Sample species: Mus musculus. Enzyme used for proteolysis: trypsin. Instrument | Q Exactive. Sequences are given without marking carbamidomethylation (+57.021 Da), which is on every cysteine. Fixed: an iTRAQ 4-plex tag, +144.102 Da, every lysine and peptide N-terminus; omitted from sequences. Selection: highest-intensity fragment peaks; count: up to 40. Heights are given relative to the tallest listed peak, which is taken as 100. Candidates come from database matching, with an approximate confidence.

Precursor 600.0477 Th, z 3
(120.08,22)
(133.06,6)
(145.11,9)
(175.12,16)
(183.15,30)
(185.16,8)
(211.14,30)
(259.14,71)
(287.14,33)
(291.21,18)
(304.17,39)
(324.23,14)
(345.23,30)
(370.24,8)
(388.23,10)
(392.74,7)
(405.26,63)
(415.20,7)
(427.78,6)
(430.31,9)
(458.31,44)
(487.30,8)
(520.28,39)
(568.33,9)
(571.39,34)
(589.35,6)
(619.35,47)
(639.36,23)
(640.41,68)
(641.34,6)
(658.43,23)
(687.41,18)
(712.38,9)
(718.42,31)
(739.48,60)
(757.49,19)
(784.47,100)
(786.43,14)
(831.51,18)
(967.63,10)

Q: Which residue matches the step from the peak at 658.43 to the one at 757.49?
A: The two peaks differ by 99.06; this matches valine (V), residue mass 99.07.

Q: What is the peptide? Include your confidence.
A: SILLSVPLLVVDNK (0.99)

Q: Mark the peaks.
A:
y(1) 291.21
y(2) 405.26
y(3) 520.28
y(4) 619.35
y(5) 718.42
y(6) 831.51
b(2) 345.23
b(3) 458.31
b(4) 571.39
b(5) 658.43
b(6) 757.49
b(8) 967.63
y(2)-NH3 388.23
b(5)-H2O 640.41
b(6)-H2O 739.48
a(3) 430.31
internal-PL-CO 183.15
internal-PL 211.14
internal-PLL 324.23
intact tag 145.11

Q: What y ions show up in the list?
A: y1, y2, y3, y4, y5 and y6.

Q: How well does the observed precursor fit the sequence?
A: With a calculated m/z of 600.0479, the error comes to -0.4 ppm.

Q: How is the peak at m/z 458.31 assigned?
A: Peak at m/z 458.31, assigned b(3): the first 3 residues (SIL), charge 1+.

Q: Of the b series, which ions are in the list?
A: b2, b3, b4, b5, b6 and b8.